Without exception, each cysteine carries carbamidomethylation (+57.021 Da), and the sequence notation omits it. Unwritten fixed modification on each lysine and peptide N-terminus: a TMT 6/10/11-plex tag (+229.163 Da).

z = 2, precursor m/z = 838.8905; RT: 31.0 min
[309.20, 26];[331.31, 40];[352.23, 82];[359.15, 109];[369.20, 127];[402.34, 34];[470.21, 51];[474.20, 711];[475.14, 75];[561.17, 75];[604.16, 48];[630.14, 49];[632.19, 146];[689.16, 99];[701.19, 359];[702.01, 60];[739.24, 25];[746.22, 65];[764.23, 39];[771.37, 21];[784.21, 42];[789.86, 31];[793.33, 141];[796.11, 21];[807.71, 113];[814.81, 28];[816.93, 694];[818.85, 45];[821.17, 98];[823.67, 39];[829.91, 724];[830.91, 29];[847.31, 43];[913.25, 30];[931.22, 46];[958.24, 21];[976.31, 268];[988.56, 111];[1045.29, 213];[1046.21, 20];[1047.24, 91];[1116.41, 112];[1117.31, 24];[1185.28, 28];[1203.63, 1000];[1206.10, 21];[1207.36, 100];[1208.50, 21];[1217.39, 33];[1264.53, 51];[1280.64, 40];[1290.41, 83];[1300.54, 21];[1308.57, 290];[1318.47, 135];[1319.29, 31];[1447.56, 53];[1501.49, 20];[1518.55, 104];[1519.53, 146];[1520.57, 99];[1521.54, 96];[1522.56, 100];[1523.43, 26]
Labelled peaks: 331.31 a1+, 352.23 y3-NH3+, 359.15 b1+, 369.20 y3+, 470.21 y4+, 474.20 b2+, 475.14 b2+ M+1, 561.17 b3+, 604.16 a4+, 630.14 y5+, 632.19 b4+, 689.16 b5+, 701.19 y6+, 702.01 y6+ M+1, 746.22 b6+, 829.91 prec-H2O++, 847.31 b7+, 913.25 y8-H2O+, 931.22 y8+, 958.24 b8-H2O+, 976.31 b8+, 988.56 y9+, 1045.29 y10+, 1046.21 y10+ M+1, 1047.24 b9+, 1116.41 y11+, 1117.31 y11+ M+1, 1185.28 y12-H2O+, 1203.63 y12+, 1207.36 b10+, 1208.50 b10+ M+1, 1290.41 b11-H2O+, 1300.54 y13-H2O+, 1308.57 b11+, 1318.47 y13+, 1319.29 y13+ M+1
Candidate: EDSAGGTEACTPPR - 99%
Mass error: -0.6 ppm | Matched intensity: 71% | Bond coverage: 11 of 13 | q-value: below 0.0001 | Protein: Microtubule-associated serine/threonine-protein kinase 1 (Mast1, Q9R1L5) | Protein positions: 1361-1374 | Observed mass: 1675.766 Da | Stretches of unproven order: P12-R14

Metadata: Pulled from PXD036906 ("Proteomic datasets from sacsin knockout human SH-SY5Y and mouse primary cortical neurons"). Source organism: Mus musculus. Peptides were produced with trypsin as the protease. The fragmentation method was CID. MS2 resolution: low (0.5 m/z tolerance).